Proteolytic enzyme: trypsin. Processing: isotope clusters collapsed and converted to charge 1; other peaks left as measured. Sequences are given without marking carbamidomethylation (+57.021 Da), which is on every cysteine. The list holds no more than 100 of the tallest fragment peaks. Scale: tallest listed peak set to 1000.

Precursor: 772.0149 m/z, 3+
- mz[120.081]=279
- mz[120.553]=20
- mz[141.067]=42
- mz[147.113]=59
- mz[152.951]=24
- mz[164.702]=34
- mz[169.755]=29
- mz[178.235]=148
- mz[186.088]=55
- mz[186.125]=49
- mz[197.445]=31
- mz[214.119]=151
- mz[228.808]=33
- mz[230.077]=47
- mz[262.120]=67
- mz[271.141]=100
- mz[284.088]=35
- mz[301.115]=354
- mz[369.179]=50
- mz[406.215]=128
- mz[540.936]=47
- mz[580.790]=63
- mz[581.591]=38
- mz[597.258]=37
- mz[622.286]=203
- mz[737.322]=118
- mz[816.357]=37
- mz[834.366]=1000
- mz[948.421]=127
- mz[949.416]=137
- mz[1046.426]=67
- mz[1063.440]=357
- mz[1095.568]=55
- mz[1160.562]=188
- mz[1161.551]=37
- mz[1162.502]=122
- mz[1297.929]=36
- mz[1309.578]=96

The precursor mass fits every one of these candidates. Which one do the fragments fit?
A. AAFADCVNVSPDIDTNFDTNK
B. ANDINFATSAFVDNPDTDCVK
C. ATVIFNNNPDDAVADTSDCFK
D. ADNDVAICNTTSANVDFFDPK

Option B. How many b and y ions does each candidate match? 2 for A, 11 for B, 1 for C and 2 for D.

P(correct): 0.99
Explained peaks: 120.081 F immonium, 147.113 y1, 186.088 b2, 230.077 internal ND, 262.120 internal NF, 284.088 b3-NH3, 301.115 b3, 406.215 y3, 622.286 y5, 737.322 y6, 816.357 y7-H2O, 834.366 y7, 948.421 y8, 1046.426 y9-NH3, 1063.440 y9, 1162.502 y10, 1309.578 y11